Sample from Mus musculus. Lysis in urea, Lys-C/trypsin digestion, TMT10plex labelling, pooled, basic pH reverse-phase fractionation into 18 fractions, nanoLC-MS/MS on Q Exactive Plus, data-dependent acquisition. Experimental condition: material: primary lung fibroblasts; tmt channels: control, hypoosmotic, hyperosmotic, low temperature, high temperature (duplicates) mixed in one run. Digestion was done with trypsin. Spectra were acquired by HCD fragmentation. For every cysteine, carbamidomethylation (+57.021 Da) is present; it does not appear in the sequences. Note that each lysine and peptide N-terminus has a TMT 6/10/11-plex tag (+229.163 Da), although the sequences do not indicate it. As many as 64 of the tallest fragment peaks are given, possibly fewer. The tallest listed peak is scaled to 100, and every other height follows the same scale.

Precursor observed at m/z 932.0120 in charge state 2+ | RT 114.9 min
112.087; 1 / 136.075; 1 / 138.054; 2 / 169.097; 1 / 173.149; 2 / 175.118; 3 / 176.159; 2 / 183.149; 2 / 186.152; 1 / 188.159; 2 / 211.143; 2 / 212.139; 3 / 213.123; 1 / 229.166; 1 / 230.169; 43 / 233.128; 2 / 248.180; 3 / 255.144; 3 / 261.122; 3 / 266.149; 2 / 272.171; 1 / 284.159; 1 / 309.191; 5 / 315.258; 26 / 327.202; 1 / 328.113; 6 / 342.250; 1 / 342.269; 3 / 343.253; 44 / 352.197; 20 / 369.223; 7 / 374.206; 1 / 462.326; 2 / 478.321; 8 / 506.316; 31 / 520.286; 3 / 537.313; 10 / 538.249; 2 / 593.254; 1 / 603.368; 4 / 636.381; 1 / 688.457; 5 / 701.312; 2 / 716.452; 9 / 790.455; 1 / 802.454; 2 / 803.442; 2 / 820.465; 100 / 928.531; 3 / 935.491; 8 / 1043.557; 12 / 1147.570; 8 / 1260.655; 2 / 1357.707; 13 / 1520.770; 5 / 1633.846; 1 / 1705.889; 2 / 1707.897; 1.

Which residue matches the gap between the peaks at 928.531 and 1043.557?
A difference of 115.026 is observed; it matches aspartate (D), residue mass 115.027.

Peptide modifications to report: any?
No modification to report.

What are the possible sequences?
IYPLPDDPSVPAPPR
ID confidence: very strong, 99%
Alternative assignments: -

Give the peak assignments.
175.118: y1
272.171: y2
369.223: y3
537.313: y5
636.381: y6
820.465: y8
935.491: y9
1147.570: y11
1260.655: y12
1357.707: y13
1520.770: y14
343.253: b1
506.316: b2
603.368: b3
716.452: b4
928.531: b6
1043.557: b7
255.144: y2-NH3
352.197: y3-NH3
520.286: y5-NH3
802.454: y8-H2O
803.442: y8-NH3
315.258: a1
478.321: a2
688.457: a4
169.097: int(PA)
183.149: int(PL-CO)
211.143: int(PL)
233.128: int(YP-CO)
261.122: int(YP)
266.149: int(PAP)
284.159: int(PSV)
328.113: int(PDD)
374.206: int(YPL)
538.249: int(PLPDD)
112.087: imm R-NH3
136.075: imm Y
230.169: whole tag

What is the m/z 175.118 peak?
That's y1 at m/z 175.118, in other words the last residue (R), charge 1+.